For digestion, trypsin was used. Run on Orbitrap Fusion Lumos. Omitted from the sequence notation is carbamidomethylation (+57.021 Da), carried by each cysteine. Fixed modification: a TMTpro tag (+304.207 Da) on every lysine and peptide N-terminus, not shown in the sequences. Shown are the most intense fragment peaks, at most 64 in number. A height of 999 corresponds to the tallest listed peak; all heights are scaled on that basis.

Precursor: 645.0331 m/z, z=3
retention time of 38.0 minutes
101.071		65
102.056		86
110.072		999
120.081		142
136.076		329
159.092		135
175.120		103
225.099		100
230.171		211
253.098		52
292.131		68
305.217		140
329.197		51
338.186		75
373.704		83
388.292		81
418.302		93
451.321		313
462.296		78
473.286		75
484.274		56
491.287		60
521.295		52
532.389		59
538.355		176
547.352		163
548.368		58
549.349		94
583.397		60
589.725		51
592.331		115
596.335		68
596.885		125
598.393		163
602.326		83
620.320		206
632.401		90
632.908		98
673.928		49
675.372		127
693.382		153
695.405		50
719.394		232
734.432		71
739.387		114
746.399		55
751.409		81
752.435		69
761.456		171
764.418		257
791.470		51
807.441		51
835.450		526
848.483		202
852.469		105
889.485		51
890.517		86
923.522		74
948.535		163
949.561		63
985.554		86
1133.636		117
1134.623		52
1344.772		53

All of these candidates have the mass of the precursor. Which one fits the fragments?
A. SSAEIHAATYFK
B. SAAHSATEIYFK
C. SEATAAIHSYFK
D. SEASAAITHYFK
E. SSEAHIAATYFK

Candidate C, SEATAAIHSYFK. Matched b and y ion counts: 3 for A, 3 for B, 11 for C, 5 for D and 3 for E.

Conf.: 0.99
Matched peaks: 110.072 imm(H), 835.450 b6, 136.076 imm(Y), 451.321 y1, 764.418 b5, 848.483 y4, 761.456 y3, 598.393 y2, 948.535 b7, 693.382 b4, 120.081 imm(F), 305.217 cleaved tag, 675.372 b4-H2O, 592.331 b3, 225.099 internal HS, 985.554 y5, 102.056 imm(E), 338.186 internal IHS, 484.274 y5-H2O^2+, 746.399 b5-H2O, 521.295 b2